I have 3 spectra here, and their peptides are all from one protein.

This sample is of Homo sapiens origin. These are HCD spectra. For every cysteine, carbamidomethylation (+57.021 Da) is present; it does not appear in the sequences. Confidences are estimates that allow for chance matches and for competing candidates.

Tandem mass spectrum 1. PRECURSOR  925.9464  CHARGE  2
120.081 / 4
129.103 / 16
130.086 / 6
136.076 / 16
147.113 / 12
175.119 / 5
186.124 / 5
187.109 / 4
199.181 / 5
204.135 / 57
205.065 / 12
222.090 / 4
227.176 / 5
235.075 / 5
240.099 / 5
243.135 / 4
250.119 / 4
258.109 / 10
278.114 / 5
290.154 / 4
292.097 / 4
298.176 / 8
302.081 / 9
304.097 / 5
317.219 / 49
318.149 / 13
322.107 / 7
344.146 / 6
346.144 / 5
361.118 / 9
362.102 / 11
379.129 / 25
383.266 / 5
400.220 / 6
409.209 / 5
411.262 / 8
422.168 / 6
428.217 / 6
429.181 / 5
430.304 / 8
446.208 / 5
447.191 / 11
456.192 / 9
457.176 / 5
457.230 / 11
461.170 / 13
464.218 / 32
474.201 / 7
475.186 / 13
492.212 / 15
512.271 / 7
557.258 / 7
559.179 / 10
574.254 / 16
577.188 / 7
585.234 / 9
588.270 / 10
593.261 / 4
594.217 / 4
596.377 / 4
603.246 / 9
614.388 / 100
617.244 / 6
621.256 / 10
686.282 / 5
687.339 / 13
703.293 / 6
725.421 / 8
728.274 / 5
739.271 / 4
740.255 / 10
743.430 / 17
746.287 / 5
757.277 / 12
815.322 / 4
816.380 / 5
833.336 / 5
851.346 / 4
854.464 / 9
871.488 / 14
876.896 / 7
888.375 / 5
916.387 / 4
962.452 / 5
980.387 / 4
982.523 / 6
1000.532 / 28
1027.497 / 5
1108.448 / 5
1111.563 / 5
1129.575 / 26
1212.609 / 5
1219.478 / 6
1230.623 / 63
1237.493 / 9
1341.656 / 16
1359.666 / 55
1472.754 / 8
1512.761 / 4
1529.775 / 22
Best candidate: SSM(ox)GLETEEQEPSIIGK
Estimated confidence: 90%
Peaks accounted for: y1-H2O (129.103), y1-NH3 (130.086), y1 (147.113), y2-H2O (186.124), y2-NH3 (187.109), int II-CO (199.181), y2 (204.135), int M(ox)G (205.065), int II (227.176), int SM(ox) (235.075), int LE (243.135), b3-CH4SO (258.109), int SM(ox)G (292.097), int PSI (298.176), b3-H2O (304.097), y3 (317.219), int M(ox)GL (318.149), b3 (322.107), b4-H2O (361.118), b4 (379.129), int PSII (411.262), b5-CH4SO (428.217), y4 (430.304), int M(ox)GLE (447.191), a5 (464.218), b5-H2O (474.201), b5 (492.212), b6-CH4SO (557.258), a6 (593.261), y6-H2O (596.377), b6-H2O (603.246), y6 (614.388), b6 (621.256), y7-H2O (725.421), y7 (743.430), b8-H2O (833.336), b8 (851.346), y8-NH3 (854.464), y8 (871.488), b9-CH4SO (916.387), b9 (980.387), y9-H2O (982.523), y9 (1000.532), b10 (1108.448), y10-H2O (1111.563), y10 (1129.575), y11-H2O (1212.609), b11-H2O (1219.478), y11 (1230.623), b11 (1237.493), y12-H2O (1341.656), y12 (1359.666), y13 (1472.754), y14 (1529.775)

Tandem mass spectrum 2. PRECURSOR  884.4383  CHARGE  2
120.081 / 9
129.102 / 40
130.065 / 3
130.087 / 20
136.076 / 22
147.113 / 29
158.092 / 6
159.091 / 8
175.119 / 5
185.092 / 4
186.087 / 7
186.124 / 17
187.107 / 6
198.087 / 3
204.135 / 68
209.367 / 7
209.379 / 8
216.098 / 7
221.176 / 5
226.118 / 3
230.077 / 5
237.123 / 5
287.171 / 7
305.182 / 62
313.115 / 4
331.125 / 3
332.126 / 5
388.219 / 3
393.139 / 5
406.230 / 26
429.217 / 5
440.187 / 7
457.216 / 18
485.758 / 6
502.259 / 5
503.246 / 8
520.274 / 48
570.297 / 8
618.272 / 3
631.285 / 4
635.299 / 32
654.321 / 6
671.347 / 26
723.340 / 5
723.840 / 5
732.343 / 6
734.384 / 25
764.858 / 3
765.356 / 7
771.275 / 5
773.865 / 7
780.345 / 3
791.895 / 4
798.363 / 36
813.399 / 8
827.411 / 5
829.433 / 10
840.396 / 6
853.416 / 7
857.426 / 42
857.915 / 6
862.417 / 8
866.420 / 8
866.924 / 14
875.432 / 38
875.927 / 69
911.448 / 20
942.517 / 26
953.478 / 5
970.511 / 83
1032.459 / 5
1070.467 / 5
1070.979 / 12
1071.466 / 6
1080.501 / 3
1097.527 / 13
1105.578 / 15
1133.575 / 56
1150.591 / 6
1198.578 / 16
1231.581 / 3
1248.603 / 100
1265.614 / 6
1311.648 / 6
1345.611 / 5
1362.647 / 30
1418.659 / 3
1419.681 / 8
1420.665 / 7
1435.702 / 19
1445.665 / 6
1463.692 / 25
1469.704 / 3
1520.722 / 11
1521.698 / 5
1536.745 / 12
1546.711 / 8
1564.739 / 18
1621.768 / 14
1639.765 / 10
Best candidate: NADRITWLYDNTTGK
Estimated confidence: 99%
Peaks accounted for: y1-H2O (129.102), y1-NH3 (130.087), immonium Y (136.076), y1 (147.113), a2 (158.092), immonium W (159.091), b2 (186.087), y2-H2O (186.124), y2-NH3 (187.107), int NT-H2O (198.087), y2 (204.135), int NT (216.098), int DN (230.077), y3-H2O (287.171), y3 (305.182), int DNT-H2O (313.115), int DNT (331.125), y4-H2O (388.219), int YDN (393.139), y4 (406.230), b7^2+ (429.217), b4-NH3 (440.187), b4 (457.216), b8^2+ (485.758), y5-H2O (502.259), y5-NH3 (503.246), y5 (520.274), b5 (570.297), y6-NH3 (618.272), y6 (635.299), b6-NH3 (654.321), b6 (671.347), b12-H2O^2+ (723.340), b12-NH3^2+ (723.840), b12^2+ (732.343), y12^2+ (734.384), b13-H2O^2+ (773.865), y7-H2O (780.345), y13^2+ (791.895), y7 (798.363), y14^2+ (827.411), a7 (829.433), b7-NH3 (840.396), b7 (857.426), parent-H2O^2+ (875.432), parent-NH3^2+ (875.927), y8 (911.448), a8 (942.517), b8-NH3 (953.478), b8 (970.511), y9-NH3 (1080.501), y9 (1097.527), a9 (1105.578), b9 (1133.575), y10 (1198.578), b10-NH3 (1231.581), b10 (1248.603), y11 (1311.648), b11-NH3 (1345.611), b11 (1362.647), a12 (1435.702), b12 (1463.692), a13 (1536.745), b13 (1564.739), b14 (1621.768)

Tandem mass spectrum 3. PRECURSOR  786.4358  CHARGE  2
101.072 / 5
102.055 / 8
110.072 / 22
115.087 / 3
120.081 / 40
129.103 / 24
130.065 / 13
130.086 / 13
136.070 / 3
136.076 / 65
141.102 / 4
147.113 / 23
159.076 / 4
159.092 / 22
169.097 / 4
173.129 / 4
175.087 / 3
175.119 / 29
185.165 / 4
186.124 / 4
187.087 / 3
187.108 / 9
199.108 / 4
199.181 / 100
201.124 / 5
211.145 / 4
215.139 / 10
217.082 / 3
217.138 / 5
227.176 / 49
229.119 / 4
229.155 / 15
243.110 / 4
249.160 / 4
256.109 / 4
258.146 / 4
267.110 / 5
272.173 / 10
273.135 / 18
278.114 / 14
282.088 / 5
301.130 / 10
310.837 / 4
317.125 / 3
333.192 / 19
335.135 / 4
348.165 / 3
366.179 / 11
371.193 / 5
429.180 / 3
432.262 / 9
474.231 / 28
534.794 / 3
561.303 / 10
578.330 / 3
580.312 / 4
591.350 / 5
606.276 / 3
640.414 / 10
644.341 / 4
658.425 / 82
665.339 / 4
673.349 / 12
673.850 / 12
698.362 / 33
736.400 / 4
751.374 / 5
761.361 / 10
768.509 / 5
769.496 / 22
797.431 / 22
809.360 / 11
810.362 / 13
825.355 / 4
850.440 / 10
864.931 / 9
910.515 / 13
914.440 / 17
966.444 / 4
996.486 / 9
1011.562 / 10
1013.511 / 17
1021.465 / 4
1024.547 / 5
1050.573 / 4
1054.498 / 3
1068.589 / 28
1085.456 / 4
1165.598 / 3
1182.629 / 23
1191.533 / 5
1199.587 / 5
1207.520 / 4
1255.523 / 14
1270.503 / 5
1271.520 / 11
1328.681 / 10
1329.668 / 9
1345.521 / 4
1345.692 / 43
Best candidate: IIYNGTLVHEVWK
Estimated confidence: 99%
Peaks accounted for: immonium E (102.055), immonium H (110.072), y1-H2O (129.103), y1-NH3 (130.086), immonium Y (136.076), y1 (147.113), int GT (159.076), immonium W (159.092), a2 (199.181), int EV-CO (201.124), int TL (215.139), b2 (227.176), int EV (229.119), int HE (267.110), int YN (278.114), y2 (333.192), int YNG (335.135), int VHE-H2O (348.165), int VHE (366.179), y3 (432.262), y9^2+ (534.794), b5 (561.303), b6-H2O (644.341), y11^2+ (673.349), y11^2+ iso1 (673.850), y5 (698.362), y6 (797.431), y7 (910.515), b9 (1011.562), y9-H2O (1050.573), y9 (1068.589), y10-NH3 (1165.598), y10 (1182.629), y11 (1345.692)

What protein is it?
Protein-glutamine gamma-glutamyltransferase E (TGM3, Q08188).

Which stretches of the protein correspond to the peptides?
NADRITWLYDNTTGK (394-408), SSMGLETEEQEPSIIGK (470-486), IIYNGTLVHEVWK (524-536).

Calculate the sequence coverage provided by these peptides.
6% of the protein: 45 of 693 residues.